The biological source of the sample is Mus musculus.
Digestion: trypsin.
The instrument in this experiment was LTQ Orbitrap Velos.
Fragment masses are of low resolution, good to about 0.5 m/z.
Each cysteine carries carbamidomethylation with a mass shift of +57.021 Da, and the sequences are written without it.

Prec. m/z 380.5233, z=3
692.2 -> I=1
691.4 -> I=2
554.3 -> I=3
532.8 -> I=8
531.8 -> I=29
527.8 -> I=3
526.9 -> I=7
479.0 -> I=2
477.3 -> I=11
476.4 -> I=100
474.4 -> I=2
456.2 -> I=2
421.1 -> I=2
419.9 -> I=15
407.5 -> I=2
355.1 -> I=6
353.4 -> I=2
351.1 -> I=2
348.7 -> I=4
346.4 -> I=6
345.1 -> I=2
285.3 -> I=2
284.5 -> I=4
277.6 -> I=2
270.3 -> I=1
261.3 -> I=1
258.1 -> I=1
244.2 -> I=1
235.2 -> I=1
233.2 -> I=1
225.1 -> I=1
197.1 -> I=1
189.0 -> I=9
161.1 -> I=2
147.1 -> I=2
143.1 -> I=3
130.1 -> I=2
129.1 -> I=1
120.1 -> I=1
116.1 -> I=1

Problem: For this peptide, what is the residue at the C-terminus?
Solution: Lysine, i.e. K.

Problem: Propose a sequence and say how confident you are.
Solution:
  STLFHFMEK [99%]

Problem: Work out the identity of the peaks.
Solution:
476.4,y7(2+)
419.9,y6(2+)
189.0,b2
526.9,y8(2+)
346.4,y5(2+)
554.3,y4
161.1,a2
147.1,y1